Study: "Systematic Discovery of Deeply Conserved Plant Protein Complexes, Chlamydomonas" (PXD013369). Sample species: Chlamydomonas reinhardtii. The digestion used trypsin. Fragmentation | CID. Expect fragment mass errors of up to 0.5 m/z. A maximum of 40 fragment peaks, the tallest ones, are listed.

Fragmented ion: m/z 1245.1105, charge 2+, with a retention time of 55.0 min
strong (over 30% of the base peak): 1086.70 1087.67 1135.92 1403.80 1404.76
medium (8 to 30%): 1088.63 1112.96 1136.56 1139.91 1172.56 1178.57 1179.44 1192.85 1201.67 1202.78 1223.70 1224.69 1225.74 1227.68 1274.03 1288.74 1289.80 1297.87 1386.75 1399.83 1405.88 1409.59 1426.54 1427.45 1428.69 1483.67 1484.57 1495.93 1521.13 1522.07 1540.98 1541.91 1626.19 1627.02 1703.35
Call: VSAAQYIAEQNLDPPMC[Carbamidomethyl]EILAR
Conf.: 0.60
Precursor neutral mass: 2488.206 Da
Ions assigned:
| m/z | ion |
|---|---|
| 1086.70 | y_9 |
| 1087.67 | y_9 13C |
| 1403.80 | b_13 |
| 1404.76 | b_13 13C |
| 1201.67 | y_10 |
| 1202.78 | y_10 13C |
| 1288.74 | b_12 |
| 1386.75 | b_13-NH3 |
| 1289.80 | b_12 13C |